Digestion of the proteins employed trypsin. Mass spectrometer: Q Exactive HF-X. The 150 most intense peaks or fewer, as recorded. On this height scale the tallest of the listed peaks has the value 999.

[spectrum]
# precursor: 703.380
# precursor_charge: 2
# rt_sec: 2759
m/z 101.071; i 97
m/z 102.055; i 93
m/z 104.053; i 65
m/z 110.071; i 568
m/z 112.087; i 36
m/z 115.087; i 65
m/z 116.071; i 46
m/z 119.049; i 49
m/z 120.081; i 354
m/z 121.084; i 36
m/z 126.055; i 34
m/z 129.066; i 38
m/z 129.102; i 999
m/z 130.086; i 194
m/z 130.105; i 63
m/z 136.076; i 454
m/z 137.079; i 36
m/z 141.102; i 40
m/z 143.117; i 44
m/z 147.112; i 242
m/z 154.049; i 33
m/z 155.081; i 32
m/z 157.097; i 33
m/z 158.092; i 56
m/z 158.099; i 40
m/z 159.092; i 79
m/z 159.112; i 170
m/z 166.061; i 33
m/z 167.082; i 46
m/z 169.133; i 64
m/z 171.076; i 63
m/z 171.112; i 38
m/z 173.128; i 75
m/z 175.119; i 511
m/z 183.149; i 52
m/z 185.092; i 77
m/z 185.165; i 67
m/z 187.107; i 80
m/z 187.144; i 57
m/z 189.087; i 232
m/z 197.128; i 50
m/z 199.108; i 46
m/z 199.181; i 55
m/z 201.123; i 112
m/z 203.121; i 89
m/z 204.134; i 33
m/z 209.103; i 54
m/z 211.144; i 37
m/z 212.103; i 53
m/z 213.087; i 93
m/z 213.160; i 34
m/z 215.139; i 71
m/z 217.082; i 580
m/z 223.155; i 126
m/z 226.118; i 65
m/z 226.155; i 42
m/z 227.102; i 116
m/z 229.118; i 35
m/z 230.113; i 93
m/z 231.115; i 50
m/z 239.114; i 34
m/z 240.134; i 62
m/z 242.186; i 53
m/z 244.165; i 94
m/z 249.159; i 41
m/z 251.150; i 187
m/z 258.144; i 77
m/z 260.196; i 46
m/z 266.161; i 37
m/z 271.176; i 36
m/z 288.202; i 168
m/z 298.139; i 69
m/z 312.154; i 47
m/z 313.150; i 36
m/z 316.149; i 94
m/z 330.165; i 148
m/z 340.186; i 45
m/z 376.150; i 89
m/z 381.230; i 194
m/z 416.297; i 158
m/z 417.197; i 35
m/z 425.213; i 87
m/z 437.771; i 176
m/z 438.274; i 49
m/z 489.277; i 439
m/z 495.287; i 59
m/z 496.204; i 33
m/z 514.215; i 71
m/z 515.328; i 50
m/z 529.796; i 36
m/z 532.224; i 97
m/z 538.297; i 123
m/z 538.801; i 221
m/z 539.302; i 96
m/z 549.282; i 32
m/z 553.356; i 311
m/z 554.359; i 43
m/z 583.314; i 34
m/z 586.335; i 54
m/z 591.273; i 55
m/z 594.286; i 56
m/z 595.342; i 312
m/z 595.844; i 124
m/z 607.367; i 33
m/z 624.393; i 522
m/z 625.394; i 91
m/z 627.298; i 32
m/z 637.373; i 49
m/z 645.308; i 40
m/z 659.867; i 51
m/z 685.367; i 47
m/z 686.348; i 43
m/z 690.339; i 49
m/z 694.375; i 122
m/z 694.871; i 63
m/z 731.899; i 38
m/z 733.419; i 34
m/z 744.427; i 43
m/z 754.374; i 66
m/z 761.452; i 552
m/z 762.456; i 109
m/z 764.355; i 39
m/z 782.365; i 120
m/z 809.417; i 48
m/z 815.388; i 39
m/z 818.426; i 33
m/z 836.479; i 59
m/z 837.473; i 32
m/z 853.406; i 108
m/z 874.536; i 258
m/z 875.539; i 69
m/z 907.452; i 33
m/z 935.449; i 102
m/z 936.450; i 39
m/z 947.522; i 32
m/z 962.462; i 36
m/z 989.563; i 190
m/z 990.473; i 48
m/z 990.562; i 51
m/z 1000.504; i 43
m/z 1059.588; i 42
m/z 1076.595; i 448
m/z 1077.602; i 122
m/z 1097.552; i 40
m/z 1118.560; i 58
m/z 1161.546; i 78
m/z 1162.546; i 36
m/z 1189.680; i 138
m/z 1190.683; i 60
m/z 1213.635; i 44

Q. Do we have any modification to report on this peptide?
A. Negative.

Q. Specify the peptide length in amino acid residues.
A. 12 residues.

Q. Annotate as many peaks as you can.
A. 175.119 = y1, 288.202 = y2, 416.297 = y3, 553.356 = y4, 624.393 = y5, 761.452 = y6, 381.230 = y6++, 874.536 = y7, 437.771 = y7++, 989.563 = y8, 495.287 = y8++, 1076.595 = y9, 538.801 = y9++, 1189.680 = y10, 595.342 = y10++, 659.867 = y11++, 217.082 = b2, 330.165 = b3, 417.197 = b4, 532.224 = b5, 645.308 = b6, 782.365 = b7, 853.406 = b8, 1118.560 = b10, 158.092 = y1-NH3, 271.176 = y2-NH3, 607.367 = y5-NH3, 744.427 = y6-NH3, 529.796 = y9-H2O++, 586.335 = y10-H2O++, 312.154 = b3-H2O, 514.215 = b5-H2O, 627.298 = b6-H2O, 764.355 = b7-H2O, 1213.635 = b11-H2O, 189.087 = a2, 754.374 = a7, 694.375 = precursor-H2O++, 173.128 = int(LS-CO), 201.123 = int(LS), 209.103 = int(HA), 223.155 = int(LH-CO), 229.118 = int(DL), 242.186 = int(KL), 251.150 = int(LH), 266.161 = int(HK), 298.139 = int(LSD-H2O), 316.149 = int(LSD), 102.055 = imm. E, 110.071 = imm. H, 112.087 = imm. R-NH3, 438.274 = y7++ isotope, 539.302 = y9++ isotope, 554.359 = y4 isotope, 595.844 = y10++ isotope, 625.394 = y5 isotope, 694.871 = precursor-H2O++ isotope, 762.456 = y6 isotope, 875.539 = y7 isotope, 990.562 = y8 isotope, 1077.602 = y9 isotope, 1190.683 = y10 isotope

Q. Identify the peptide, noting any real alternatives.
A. SELSDLHAHKLR, 0.99

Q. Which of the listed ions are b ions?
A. b2, b3, b4, b5, b6, b7, b8 and b10.